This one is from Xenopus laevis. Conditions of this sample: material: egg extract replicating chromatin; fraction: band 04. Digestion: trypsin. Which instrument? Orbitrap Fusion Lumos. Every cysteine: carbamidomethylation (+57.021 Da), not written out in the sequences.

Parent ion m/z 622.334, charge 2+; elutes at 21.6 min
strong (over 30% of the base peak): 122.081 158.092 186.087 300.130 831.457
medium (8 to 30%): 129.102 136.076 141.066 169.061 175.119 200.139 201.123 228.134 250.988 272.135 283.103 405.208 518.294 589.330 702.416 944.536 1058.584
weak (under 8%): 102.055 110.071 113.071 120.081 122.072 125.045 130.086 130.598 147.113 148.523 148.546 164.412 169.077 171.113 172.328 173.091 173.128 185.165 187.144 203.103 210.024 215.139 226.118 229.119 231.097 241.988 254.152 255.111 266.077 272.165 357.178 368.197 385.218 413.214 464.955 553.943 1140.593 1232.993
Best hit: NANIEIALTER [near certain, 99%]
Mods: none; Formula: C52H90N16O19; Share of listed intensity explained: 67%; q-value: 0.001; Neutral mass: 1242.653 Da; Residues the ladder does not order: N1-A2, T9-E10
Matched peaks:
m/z 102.055: imm. E
m/z 158.092: a2
m/z 169.061: b2-NH3
m/z 175.119: y1
m/z 186.087: b2
m/z 187.144: internal LT-CO
m/z 200.139: internal NI-CO
m/z 203.103: internal TE-CO
m/z 215.139: internal LT
m/z 228.134: internal NI
m/z 231.097: internal TE
m/z 272.135: a3
m/z 283.103: b3-NH3
m/z 300.130: b3
m/z 357.178: internal NIE
m/z 385.218: a4
m/z 405.208: y3
m/z 413.214: b4
m/z 518.294: y4
m/z 589.330: y5
m/z 702.416: y6
m/z 831.457: y7
m/z 944.536: y8
m/z 1058.584: y9